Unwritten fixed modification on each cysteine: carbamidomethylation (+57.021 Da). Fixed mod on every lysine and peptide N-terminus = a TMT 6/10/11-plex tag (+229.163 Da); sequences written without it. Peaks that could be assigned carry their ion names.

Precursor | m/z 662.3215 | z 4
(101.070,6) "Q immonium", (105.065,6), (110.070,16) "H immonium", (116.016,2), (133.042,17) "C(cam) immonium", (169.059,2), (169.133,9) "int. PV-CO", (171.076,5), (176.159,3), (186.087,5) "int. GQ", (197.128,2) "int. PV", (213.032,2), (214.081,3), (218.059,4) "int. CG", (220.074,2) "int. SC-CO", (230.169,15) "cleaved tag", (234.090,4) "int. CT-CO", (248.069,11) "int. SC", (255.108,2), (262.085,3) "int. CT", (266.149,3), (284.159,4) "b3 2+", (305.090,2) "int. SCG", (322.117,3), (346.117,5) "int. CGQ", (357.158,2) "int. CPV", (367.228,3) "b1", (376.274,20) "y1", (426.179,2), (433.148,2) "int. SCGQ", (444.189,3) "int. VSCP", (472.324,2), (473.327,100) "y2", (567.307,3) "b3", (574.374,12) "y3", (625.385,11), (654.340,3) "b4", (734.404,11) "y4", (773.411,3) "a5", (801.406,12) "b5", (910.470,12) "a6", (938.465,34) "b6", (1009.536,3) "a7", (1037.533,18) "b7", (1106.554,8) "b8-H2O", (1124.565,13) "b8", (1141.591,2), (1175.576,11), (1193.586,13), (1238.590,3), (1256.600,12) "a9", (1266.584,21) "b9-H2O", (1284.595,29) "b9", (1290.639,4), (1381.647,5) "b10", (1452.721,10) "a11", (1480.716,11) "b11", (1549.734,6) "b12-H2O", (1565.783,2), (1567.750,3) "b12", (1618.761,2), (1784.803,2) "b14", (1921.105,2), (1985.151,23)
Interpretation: HAESFHVSCPVSCGQCTPK
ID confidence: 99%
Elemental formula: C106[13C]8H178N30[15N]2O34S3 | Monoisotopic mass: 2645.2554 Da | Cleavages seen: 16 of 18 | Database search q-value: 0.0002 | From protein: ShKT domain-containing protein (NEMVEDRAFT_v1g208550, A7S8T6) | Residues: 172-190 | Organism: Nematostella vectensis | Order not fixed by the main ion series: A2-E3, C13-G14

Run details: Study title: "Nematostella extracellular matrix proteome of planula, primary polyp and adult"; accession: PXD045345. The sample is from Nematostella vectensis. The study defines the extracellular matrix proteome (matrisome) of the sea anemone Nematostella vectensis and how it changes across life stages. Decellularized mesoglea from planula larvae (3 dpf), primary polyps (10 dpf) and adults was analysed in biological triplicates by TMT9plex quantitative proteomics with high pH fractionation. Experimental condition: material: decellularized mesoglea (extracellular matrix). Digestion was done with trypsin. Run on Q Exactive.